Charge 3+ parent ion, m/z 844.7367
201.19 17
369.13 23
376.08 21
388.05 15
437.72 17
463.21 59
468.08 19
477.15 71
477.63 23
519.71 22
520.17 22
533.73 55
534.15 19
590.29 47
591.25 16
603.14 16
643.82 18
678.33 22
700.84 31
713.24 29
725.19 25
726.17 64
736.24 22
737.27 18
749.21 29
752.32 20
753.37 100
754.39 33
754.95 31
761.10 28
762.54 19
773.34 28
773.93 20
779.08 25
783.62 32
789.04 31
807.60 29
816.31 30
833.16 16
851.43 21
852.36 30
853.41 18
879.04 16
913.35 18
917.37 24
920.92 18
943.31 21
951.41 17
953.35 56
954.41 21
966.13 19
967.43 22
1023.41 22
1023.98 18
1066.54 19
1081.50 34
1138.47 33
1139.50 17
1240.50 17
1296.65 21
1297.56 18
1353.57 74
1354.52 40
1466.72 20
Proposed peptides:
* LDGGKDDDHLIGGTGNDVYTINSR (confident, 99%)
PTMs: none; Error: -0.2 ppm; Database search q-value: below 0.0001; Order not fixed by the main ion series: L1-D8, G13-T14, T20-I21, N22-R24
Fragment assignments: 376.08 -> y3; 477.15 -> b9²⁺; 533.73 -> b10²⁺; 590.29 -> y5; 591.25 -> y5+i; 726.17 -> b15²⁺; 736.24 -> y6-NH3; 753.37 -> y6; 754.39 -> y6+i; 783.62 -> b16²⁺; 816.31 -> b8; 852.36 -> y7; 853.41 -> y7+i; 953.35 -> b9; 954.41 -> b9+i; 967.43 -> y8; 1066.54 -> b10; 1081.50 -> y9; 1138.47 -> y10; 1139.50 -> y10+i; 1296.65 -> y12; 1297.56 -> y12+i; 1353.57 -> y13; 1354.52 -> y13+i; 1466.72 -> y14

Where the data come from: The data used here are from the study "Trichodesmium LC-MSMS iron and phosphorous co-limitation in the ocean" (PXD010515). This one is from Trichodesmium erythraeum IMS101. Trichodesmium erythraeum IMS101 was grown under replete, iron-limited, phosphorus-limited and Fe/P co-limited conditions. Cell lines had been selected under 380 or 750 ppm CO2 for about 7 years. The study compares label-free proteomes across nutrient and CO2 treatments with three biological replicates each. Digested with trypsin. The instrument used was Orbitrap Fusion. MS2 resolution: low (0.5 m/z tolerance).